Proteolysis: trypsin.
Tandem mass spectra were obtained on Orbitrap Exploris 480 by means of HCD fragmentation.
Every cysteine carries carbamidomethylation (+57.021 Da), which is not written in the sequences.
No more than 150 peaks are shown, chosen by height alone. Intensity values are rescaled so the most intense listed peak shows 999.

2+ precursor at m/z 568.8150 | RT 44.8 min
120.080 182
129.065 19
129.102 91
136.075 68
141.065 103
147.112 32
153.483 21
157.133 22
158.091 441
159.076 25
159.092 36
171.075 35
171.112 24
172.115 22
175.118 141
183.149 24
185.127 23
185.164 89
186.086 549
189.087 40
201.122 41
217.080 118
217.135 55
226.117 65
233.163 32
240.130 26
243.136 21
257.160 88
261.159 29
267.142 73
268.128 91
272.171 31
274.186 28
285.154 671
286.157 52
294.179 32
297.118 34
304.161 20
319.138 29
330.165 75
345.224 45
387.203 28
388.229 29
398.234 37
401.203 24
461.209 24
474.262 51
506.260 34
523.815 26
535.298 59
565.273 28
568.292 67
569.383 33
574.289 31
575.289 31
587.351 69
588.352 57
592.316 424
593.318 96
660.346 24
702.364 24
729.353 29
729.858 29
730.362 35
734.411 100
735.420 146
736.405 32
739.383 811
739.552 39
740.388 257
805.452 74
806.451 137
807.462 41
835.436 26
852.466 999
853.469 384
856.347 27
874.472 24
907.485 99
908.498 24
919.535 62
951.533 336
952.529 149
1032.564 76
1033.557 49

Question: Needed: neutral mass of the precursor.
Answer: By the relation M = (m/z − 1.00728) × 2, M is 1135.615 Da.

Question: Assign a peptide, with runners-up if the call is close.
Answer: NAVLFGFNVR [confident]

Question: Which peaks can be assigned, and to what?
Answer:
- F immonium, 120.080
- a2, 158.091
- a2 M+1, 159.092
- internal-AV, 171.112
- y1, 175.118
- b2, 186.086
- internal-LF-CO, 233.163
- a3, 257.160
- internal-LF, 261.159
- b3-H2O, 267.142
- b3-NH3, 268.128
- y2, 274.186
- b3, 285.154
- b3 M+1, 286.157
- internal-GFN, 319.138
- y3, 388.229
- b4, 398.234
- y4, 535.298
- y5-NH3, 575.289
- y5, 592.316
- y5 M+1, 593.318
- y6, 739.383
- y6 M+1, 740.388
- y7-NH3, 835.436
- y7, 852.466
- y7 M+1, 853.469
- y8, 951.533
- y8 M+1, 952.529

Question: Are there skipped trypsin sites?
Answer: None.

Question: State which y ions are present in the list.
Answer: y1, y2, y3, y4, y5, y6, y7 and y8.

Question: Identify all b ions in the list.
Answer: b2, b3 and b4.